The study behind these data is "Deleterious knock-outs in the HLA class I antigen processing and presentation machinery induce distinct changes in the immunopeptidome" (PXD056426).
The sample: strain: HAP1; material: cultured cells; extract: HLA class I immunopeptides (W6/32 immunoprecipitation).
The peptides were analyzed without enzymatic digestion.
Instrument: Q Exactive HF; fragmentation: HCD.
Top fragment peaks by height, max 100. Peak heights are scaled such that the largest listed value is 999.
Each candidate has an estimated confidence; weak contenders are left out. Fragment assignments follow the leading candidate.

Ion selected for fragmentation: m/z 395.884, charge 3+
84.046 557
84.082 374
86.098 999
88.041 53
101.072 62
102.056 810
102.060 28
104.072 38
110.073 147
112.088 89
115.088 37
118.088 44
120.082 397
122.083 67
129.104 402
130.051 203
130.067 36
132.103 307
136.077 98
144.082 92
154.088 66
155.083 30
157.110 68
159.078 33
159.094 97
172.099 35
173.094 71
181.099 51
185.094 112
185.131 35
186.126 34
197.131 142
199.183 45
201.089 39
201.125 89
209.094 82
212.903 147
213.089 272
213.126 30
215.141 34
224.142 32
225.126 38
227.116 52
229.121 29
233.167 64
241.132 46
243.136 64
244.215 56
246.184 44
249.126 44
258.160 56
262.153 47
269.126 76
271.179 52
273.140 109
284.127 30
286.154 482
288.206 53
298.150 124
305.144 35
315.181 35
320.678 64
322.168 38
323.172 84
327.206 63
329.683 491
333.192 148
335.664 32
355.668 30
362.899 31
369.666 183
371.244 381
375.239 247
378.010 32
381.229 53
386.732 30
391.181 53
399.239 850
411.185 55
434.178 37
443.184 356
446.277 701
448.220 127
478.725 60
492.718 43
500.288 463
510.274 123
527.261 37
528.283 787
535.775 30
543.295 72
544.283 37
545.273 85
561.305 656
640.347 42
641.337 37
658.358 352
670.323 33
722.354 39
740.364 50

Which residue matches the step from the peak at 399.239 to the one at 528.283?
That is a gap of 129.044, so it matches glutamate (E) (residue mass 129.043).

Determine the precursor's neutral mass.
The neutral mass is 1184.630 Da, from (m/z − 1.00728) × 3.

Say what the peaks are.
imm(L/I) = 86.098, b3 = 399.239, imm(E) = 102.056, b4 = 528.283, y4 = 446.277, y5 = 561.305, imm(E-H2O) = 84.046, y6++ = 329.683, b2 = 286.154, a4 = 500.288, a3 = 371.244, y6 = 658.358, y1 = 132.103, int(PD) = 213.089, y3 = 375.239, b4-H2O = 510.274, int(PD-CO) = 185.094, imm(R-NH3) = 112.088, b2-NH3 = 269.126, y5-H2O = 543.295, int(EL) = 243.136, y6-H2O++ = 320.678, a2 = 258.160, y2 = 288.206, b3-H2O = 381.229, imm(D) = 88.041, y2-NH3 = 271.179, b6 = 740.364, y6-H2O = 640.347, b6-H2O = 722.354, int(EL-H2O) = 225.126, int(PDASR) = 527.261, y5-NH3 = 544.283, y6-NH3 = 641.337, int(ASR) = 315.181, int(EL-CO) = 215.141, int(AS) = 159.078, int(PDA) = 284.127

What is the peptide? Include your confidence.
{"RELEPDASRL": "very high"}

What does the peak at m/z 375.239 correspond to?
Ion y3 is the peak at m/z 375.239: the last 3 residues (SRL), charge 1+.

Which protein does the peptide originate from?
Histone-lysine N-methyltransferase, H3 lysine-79 specific (DOT1L, Q8TEK3), residues 681 to 690.

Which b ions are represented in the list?
b2, b3, b4 and b6.